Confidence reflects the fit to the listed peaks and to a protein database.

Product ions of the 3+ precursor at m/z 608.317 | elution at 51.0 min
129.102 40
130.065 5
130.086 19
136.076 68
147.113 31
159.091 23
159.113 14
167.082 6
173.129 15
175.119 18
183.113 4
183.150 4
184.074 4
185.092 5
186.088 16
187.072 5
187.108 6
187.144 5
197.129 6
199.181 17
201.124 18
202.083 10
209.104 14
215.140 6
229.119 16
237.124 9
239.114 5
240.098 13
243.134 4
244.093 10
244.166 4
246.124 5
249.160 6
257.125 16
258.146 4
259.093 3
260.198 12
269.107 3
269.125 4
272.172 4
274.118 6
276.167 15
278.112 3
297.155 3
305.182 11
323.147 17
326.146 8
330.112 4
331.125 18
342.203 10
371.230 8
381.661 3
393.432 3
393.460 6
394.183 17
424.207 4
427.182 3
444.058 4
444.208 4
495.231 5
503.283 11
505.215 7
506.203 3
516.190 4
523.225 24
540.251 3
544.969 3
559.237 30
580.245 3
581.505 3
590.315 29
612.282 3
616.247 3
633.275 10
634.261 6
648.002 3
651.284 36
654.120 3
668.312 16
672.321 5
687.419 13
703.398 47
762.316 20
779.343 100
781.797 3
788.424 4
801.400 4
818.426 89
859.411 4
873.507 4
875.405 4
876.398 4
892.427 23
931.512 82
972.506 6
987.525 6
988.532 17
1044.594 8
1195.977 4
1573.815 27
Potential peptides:
1. ANHAEQQIIDLSNEIK	99%
Modified residues: none; Chemical formula: C77H127N23O28; Calculated monoisotopic mass: 1821.9221 Da; Explained intensity: 64%; Observed mass: 1821.929 Da
Identified fragments:
m/z 147.113: y1 +K
m/z 260.198: y2 +I
m/z 503.283: y4 +NE
m/z 590.315: y5 +S
m/z 703.398: y6 +L
m/z 818.426: y7 +D
m/z 931.512: y8 +I
m/z 1044.594: y9 +I
m/z 186.088: b2 +AN
m/z 323.147: b3 +H
m/z 394.183: b4 +A
m/z 523.225: b5 +E
m/z 651.284: b6 +Q
m/z 326.146: b6^2+
m/z 779.343: b7 +Q
m/z 892.427: b8 +I
m/z 129.102: y1-H2O
m/z 130.086: y1-NH3
m/z 371.230: y3-H2O
m/z 801.400: y7-NH3
m/z 505.215: b5-H2O
m/z 506.203: b5-NH3
m/z 633.275: b6-H2O
m/z 634.261: b6-NH3
m/z 762.316: b7-NH3
m/z 381.661: b7-NH3^2+
m/z 875.405: b8-NH3
m/z 495.231: a5
m/z 173.129: int LS-CO
m/z 183.113: int LS-H2O
m/z 184.074: int SN-H2O
m/z 201.124: int LS
m/z 202.083: int SN
m/z 209.104: int HA
m/z 215.140: int EI-CO
m/z 229.119: int ID
m/z 243.134: int EI
m/z 244.093: int NE
m/z 257.125: int QQ
m/z 331.125: int SNE
m/z 342.203: int IID
m/z 444.208: int LSNE

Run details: Source species: Schistosoma mansoni. Conditions of this sample: material: esophageal fragment; time: adult, 45 days after mouse infection. The sample was digested using trypsin.